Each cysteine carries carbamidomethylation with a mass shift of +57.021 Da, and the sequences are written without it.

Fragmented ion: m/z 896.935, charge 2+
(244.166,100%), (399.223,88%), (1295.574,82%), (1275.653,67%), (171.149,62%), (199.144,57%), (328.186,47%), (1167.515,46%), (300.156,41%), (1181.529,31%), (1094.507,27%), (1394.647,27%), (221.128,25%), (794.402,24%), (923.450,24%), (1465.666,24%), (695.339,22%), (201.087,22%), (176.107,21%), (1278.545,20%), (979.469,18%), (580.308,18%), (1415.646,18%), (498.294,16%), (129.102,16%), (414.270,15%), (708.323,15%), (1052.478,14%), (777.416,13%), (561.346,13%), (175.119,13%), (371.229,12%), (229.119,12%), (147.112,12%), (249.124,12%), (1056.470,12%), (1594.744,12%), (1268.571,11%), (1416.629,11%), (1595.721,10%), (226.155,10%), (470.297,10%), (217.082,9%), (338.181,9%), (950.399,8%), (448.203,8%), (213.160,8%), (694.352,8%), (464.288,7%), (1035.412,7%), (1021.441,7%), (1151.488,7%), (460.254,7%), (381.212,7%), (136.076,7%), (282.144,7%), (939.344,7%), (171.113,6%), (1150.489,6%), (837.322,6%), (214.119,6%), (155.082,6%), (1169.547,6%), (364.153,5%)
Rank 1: VVEAVNSDSDSEFGIPK
ID confidence: high, 99%
Bonds covered: 12 of 16 | Precursor neutral mass: 1791.855 Da | Order taken from the database: S9-D10, S11-E12, G14-I15
Matched peaks: y1 +K = 147.112 | y2 +P = 244.166 | y4 +GI = 414.270 | y5 +F = 561.346 | y7 +SE = 777.416 | y9 +SD = 979.469 | y10 +D = 1094.507 | y11 +S = 1181.529 | y12 +N = 1295.574 | y13 +V = 1394.647 | y14 +A = 1465.666 | y15 +E = 1594.744 | b2 +VV = 199.144 | b3 +E = 328.186 | b4 +A = 399.223 | b5 +V = 498.294 | y1-H2O = 129.102 | y2-H2O = 226.155 | y12-NH3 = 1278.545 | b4-H2O = 381.212 | a2 = 171.149 | a4 = 371.229 | a5 = 470.297 | internal-AV = 171.113 | internal-EA = 201.087 | internal-VN = 214.119 | internal-SE = 217.082 | internal-VE = 229.119 | internal-VEA-H2O = 282.144 | internal-VEA = 300.156 | internal-SEF = 364.153

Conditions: The analysed material came from Homo sapiens. Sample conditions: material: peripheral blood mononuclear cell nuclear extract; treatment: none (nuclear proteome); extract: nuclear extract, FASP digest; method: label-free, SAX fractionation; fraction: SAX pH 3. Proteins were digested with trypsin. How were the ions fragmented? By HCD.